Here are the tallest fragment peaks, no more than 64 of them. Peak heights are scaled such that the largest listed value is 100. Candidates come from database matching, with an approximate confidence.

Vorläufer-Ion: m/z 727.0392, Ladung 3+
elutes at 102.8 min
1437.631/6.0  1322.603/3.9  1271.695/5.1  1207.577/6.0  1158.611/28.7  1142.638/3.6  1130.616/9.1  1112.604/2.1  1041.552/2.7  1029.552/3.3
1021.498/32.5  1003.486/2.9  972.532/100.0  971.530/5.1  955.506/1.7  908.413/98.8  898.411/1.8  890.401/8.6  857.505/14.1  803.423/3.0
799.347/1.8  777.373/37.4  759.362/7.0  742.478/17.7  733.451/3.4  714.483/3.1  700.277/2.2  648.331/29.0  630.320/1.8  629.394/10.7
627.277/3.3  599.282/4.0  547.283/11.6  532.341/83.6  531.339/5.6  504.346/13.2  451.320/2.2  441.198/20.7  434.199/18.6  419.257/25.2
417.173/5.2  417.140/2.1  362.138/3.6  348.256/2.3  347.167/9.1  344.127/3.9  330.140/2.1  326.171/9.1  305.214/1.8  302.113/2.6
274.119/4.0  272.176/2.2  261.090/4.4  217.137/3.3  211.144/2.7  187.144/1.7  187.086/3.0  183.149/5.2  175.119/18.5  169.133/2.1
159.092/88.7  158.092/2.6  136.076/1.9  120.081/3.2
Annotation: y1-NH3+ (158.092) | imm W (159.092) | y1+ (175.119) | IP-CO internal (183.149) | IP internal (211.144) | ME internal (261.090) | DW-CO internal (274.119) | DW internal (302.113) | cleaved tag (305.214) | PID internal (326.171) | y3-NH3+ (330.140) | MET-H2O internal (344.127) | y3+ (347.167) | MET internal (362.138) | DDW internal (417.140) | y4-NH3+ (417.173) | b1+ (419.257) | y4+ (434.199) | PIDD internal (441.198) | a2+ (504.346) | b2+ (532.341) | y5+ (547.283) | PIDDW internal (627.277) | b3+ (629.394) | y6-H2O+ (630.320) | y6+ (648.331) | a4+ (714.483) | b4+ (742.478) | y7-H2O+ (759.362) | y7+ (777.373) | b5+ (857.505) | y8-H2O+ (890.401) | y8+ (908.413) | b6-NH3+ (955.506) | b6+ (972.532) | y9-H2O+ (1003.486) | y9+ (1021.498) | a7+ (1130.616) | b7+ (1158.611) | y10+ (1207.577) | b8+ (1271.695) | y11+ (1322.603) | y12+ (1437.631)
Possible peptides: {"(tmtpro)-NIPIDDWIMETISGDR": "secure, 99%"}
Calculated monoisotopic mass: 2178.0952 Da | Precursor error: +0.3 ppm | Share of listed intensity explained: 93% | Bonds covered: 14 of 15 | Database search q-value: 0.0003 | Source protein: Netrin receptor DCC (Dcc, Q63155) | Location: 989-1004 | Observed mass: 2178.096 Da | Residues whose order the peaks leave open: G14-D15

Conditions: Sample source (organism): Rattus norvegicus. Protease used: trypsin. The data come from Q Exactive HF.